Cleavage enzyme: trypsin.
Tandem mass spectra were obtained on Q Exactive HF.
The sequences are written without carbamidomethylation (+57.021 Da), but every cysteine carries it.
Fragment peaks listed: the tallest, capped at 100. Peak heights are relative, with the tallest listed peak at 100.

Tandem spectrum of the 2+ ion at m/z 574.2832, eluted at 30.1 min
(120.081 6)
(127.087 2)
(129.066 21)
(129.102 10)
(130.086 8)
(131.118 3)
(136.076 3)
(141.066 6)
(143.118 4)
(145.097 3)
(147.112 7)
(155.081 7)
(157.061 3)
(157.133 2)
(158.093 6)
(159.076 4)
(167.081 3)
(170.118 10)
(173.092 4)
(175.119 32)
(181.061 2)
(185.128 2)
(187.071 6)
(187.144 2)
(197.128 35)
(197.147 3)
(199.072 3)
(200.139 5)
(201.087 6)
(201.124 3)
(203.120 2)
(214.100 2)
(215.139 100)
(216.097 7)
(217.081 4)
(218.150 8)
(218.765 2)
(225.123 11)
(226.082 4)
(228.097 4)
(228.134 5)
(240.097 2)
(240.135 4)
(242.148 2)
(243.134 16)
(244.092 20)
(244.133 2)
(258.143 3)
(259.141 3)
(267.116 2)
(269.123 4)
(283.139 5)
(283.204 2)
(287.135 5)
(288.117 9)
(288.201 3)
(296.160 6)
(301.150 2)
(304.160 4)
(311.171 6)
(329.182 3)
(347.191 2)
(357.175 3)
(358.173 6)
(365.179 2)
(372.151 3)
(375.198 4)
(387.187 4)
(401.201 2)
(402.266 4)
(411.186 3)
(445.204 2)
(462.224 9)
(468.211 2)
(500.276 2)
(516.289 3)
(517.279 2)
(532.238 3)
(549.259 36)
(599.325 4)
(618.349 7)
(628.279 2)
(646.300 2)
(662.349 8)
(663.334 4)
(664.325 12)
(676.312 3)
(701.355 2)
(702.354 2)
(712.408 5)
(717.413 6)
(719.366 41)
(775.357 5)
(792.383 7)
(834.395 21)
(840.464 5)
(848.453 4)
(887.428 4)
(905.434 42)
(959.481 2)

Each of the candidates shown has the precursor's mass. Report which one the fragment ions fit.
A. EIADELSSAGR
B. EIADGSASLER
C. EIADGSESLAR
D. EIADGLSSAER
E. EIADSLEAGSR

D. The matched b and y ions number 5 for A, 7 for B, 6 for C, 10 for D and 5 for E.

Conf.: 99%
What each peak is: 215.139 a2; 905.434 y9; 719.366 y7; 549.259 y5; 175.119 y1; 834.395 y8; 244.092 int(ADG); 243.134 b2; 225.123 b2-H2O; 462.224 y4; 288.117 int(SAE); 662.349 y6; 201.087 int(AE); 296.160 b3-H2O; 187.071 int(AD); 358.173 y3-NH3; 158.093 y1-NH3; 141.066 int(SA-H2O); 287.135 y2-NH3; 887.428 y9-H2O; 159.076 int(SA); 240.135 int(GLS-H2O); 304.160 y2; 375.198 y3; 411.186 b4-H2O; 357.175 int(IADG); 258.143 int(GLS); 532.238 y5-NH3; 201.124 int(LS); 468.211 b5-H2O; 185.128 int(IA); 157.133 int(IA-CO); 445.204 y4-NH3; 701.355 y7-H2O
Likely also present: ATQMVSEAIAK/2 at m/z 574.80, with 147.112 y1; 173.092 b2; 218.150 y2; 301.150 b3; 618.349 y6; 717.413 y7; 848.453 y8